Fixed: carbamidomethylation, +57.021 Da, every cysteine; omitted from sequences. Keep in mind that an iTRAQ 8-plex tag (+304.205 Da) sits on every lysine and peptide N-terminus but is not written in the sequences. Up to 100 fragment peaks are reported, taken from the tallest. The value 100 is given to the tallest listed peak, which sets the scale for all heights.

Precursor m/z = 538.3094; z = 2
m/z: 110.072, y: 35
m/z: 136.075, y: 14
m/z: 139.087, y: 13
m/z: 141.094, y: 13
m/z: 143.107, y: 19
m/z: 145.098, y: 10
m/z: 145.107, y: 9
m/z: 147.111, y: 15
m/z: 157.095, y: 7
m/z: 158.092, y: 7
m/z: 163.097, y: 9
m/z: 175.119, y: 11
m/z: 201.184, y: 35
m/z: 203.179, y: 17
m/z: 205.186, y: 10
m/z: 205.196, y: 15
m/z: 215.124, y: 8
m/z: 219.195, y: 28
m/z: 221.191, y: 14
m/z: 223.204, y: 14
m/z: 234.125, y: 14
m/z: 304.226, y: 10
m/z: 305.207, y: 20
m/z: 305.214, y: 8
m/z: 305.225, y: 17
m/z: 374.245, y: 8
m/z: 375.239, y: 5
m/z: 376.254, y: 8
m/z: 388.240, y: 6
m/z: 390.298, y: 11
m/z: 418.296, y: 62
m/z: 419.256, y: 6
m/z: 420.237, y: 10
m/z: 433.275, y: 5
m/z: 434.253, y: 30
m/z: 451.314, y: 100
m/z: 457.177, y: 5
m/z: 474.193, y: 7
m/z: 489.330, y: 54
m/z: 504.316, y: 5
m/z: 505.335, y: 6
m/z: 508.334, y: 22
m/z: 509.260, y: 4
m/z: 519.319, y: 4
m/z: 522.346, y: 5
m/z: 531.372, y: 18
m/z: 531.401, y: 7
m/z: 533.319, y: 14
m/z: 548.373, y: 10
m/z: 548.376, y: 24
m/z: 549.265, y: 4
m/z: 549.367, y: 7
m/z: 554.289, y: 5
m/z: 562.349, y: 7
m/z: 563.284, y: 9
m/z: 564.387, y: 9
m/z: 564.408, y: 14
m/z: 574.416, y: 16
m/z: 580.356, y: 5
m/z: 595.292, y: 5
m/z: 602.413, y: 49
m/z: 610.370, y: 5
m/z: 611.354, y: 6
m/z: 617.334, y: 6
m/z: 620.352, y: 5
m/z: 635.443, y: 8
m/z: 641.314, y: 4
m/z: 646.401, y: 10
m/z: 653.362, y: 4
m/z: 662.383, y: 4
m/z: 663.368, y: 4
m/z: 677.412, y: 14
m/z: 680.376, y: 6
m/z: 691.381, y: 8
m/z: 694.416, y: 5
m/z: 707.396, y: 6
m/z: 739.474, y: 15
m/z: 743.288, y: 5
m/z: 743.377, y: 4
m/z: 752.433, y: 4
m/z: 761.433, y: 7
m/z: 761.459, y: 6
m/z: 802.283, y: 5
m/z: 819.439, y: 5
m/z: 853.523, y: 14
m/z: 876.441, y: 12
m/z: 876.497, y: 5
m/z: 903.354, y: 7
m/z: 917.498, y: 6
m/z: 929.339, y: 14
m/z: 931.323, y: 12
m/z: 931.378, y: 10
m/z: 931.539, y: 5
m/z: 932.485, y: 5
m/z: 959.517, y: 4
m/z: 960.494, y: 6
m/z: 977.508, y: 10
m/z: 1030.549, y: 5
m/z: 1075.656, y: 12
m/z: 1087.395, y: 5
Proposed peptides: not identified
Neutral mass: 1074.604 Da

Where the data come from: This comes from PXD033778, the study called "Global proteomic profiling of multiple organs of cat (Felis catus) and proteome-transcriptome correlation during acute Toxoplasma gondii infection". Sample source (organism): Felis catus. Recorded for this sample: time: 7 days post-infection. The enzyme used for digestion was trypsin. The experiment used TripleTOF 5600 as its mass spectrometer.